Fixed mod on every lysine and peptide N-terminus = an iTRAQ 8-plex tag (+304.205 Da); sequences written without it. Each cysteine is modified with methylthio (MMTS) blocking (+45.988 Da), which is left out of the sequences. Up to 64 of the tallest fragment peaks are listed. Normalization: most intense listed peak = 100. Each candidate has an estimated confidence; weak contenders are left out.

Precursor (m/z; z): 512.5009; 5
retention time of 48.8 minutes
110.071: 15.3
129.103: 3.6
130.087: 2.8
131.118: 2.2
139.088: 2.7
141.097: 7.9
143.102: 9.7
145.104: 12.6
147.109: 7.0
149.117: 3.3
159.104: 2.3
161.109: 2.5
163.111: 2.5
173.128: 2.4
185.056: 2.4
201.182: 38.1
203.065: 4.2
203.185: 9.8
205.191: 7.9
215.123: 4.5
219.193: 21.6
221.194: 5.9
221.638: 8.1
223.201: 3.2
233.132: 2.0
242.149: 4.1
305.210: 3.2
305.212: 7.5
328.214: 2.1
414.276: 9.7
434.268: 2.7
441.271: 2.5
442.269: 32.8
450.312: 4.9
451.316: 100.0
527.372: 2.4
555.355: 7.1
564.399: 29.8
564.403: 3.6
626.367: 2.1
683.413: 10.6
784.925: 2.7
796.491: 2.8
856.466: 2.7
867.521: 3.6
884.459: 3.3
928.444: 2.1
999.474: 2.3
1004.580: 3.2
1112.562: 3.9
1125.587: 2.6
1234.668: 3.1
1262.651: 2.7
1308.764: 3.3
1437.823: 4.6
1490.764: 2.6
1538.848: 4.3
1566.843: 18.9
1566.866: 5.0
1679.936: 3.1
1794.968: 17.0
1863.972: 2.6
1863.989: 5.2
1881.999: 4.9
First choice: HLQLAIRGDEELDSLIK
Confidence in the match: near certain, 99%
PTMs: only the fixed ones | Elemental formula: C99[13C]14H192N30[15N]2O34 | Theoretical neutral mass: 2557.4689 Da | Backbone bonds with an ion: 13 of 16 | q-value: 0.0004 | Precursor neutral mass: 2557.468 Da | Residues the ladder does not order: I6-D9
Annotation:
- y1, 451.316
- y2, 564.403
- b1, 442.269
- b1²⁺, 221.638
- b2, 555.355
- b3, 683.413
- b4, 796.491
- b5, 867.521
- b5²⁺, 434.268
- b9, 1308.764
- b10, 1437.823
- b11, 1566.843
- b12, 1679.936
- b13, 1794.968
- b14, 1881.999
- b14-H2O, 1863.989
- a1, 414.276
- a11, 1538.848
- int DS-H2O, 185.056
- int DS, 203.065
- int LQ, 242.149
- immonium H, 110.071
- cleaved tag, 305.212

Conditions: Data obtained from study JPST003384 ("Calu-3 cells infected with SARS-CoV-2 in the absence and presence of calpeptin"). Taxon: Homo sapiens. The sample: strain: Calu-3; material: cells. Proteins were cut into peptides with trypsin. The instrument in this experiment was TripleTOF 5600.